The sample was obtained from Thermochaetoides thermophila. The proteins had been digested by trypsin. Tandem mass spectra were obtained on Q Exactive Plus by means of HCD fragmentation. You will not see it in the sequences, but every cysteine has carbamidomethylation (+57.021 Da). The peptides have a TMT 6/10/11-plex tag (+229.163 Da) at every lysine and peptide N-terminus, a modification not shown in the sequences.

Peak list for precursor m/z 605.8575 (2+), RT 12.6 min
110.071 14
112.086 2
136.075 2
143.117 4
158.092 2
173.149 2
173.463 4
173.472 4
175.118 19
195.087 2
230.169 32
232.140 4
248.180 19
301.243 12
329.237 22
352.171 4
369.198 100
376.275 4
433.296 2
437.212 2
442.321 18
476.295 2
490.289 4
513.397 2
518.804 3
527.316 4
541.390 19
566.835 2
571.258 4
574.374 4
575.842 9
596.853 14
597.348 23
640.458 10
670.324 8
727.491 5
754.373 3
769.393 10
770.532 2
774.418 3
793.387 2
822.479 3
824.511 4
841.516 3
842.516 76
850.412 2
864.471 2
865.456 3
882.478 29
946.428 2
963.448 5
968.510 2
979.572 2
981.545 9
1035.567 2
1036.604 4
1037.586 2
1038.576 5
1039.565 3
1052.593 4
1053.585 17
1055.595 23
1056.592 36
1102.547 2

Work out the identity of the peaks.
175.12 y1 +R
232.14 y2 +G
369.20 y3 +H
571.26 y5 +SD
670.32 y6 +V
769.39 y7 +V
882.48 y8 +L
329.24 b1 +V
442.32 b2 +L
541.39 b3 +V
640.46 b4 +V
727.49 b5 +S
842.52 b6 +D
979.57 b7 +H
490.29 b7++
1036.60 b8 +G
518.80 b8++
158.09 y1-NH3
352.17 y3-NH3
864.47 y8-H2O
865.46 y8-NH3
824.51 b6-H2O
301.24 a1
513.40 a3
596.85 parent-H2O++
597.35 parent-NH3++
195.09 internal HG
110.07 immonium H
112.09 immonium R-NH3
230.17 intact tag

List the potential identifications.
VLVVSDHGR
How sure: 99%

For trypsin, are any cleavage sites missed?
No site was missed.

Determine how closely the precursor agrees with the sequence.
Using the theoretical m/z of 605.8589, one obtains an error of -2.3 ppm.

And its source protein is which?
Putative woronin body protein (CTHT_0014000, G0S1L2, Chaetomium thermophilum), residues 505 to 513.